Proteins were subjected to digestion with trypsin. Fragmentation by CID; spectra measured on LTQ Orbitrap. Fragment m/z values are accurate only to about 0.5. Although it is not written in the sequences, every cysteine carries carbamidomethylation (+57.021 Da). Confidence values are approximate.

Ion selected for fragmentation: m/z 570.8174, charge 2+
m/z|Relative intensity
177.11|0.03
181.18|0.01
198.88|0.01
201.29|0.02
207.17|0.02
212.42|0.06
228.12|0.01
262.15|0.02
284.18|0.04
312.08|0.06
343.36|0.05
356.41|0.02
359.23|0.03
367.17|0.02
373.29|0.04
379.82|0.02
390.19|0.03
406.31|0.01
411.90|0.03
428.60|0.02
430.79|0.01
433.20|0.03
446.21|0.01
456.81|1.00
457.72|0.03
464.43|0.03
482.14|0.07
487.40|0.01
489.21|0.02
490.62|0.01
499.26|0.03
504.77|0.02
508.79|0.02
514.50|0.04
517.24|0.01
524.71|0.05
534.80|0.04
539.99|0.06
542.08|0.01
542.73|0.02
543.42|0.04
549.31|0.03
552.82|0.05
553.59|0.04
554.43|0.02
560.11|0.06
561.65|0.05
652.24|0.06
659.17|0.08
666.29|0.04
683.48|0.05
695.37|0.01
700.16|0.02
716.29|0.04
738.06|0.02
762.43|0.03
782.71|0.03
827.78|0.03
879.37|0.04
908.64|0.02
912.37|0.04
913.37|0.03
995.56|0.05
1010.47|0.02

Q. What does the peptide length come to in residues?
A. The peptide is 11 residues long.

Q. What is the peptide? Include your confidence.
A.
1) DLPGVVAVQDK: confident, 99%

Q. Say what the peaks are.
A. 262.15: y2; 390.19: y3; 456.81: y9^2; 482.14: b5; 489.21: y4; 560.11: y5; 561.65: parent-H2O^2; 652.24: b7; 659.17: y6; 879.37: b9; 912.37: y9

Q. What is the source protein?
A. Phosphoglycerate kinase (pgk, A0A136WDD3, Anaerotignum neopropionicum), residues 387 to 397.

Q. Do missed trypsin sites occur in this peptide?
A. Missed cleavages: none.

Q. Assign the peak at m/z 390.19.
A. m/z: 390.19 | Ion: y3 | Description: the last 3 residues (QDK), charge 1+